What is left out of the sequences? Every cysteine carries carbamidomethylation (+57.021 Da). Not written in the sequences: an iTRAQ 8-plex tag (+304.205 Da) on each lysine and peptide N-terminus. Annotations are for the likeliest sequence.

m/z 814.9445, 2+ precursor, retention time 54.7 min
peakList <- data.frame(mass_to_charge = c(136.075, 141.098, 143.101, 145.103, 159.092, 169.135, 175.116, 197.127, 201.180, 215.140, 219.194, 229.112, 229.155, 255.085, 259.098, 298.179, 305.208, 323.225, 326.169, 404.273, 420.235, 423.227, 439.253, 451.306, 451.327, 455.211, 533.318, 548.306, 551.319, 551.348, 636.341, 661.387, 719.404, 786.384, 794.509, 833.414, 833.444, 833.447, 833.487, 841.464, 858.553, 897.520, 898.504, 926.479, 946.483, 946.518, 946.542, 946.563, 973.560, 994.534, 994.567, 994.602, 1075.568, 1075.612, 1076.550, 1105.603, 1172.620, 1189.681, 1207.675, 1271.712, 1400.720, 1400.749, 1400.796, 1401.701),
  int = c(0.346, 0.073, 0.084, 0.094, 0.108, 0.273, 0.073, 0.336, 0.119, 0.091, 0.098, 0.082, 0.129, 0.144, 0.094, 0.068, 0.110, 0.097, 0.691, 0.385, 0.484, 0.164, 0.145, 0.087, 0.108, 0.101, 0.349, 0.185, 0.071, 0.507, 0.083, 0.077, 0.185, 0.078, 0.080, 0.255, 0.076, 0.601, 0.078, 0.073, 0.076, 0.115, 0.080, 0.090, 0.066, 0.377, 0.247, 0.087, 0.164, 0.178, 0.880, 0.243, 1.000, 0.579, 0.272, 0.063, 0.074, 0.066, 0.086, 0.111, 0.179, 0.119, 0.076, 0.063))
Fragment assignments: 229.155 y2 +LP | 420.235 b1 +D | 533.318 b2 +I | 719.404 b3 +W | 833.447 b4 +N | 946.542 b5 +I | 1075.568 b6 +E | 1172.620 b7 +P | 1271.712 b8 +V | 1400.749 b9 +E | 439.253 y4-H2O | 326.169 int EPV | 159.092 imm(W)
Peptide: DIWNIEPVELP
Estimated confidence: secure
Mods: only the fixed ones | Formula: C69[13C]7H117N16[15N]O22 | Precursor mass error: -1.2 ppm | Neutral mass: 1627.874 Da | Residues the ladder does not order: L10-P11

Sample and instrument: Biological source: Arachis hypogaea. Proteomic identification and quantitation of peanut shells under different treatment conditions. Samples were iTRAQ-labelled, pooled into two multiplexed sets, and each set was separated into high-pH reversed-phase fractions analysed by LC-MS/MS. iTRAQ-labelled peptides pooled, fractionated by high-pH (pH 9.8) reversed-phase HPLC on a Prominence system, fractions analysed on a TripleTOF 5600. Conditions of this sample: run type: fraction series; material: shell; extract: high-pH reversed-phase peptide fraction; itraq channels: mixed treatment conditions. Proteins were proteolysed with trypsin. The instrument in this experiment was TripleTOF 5600.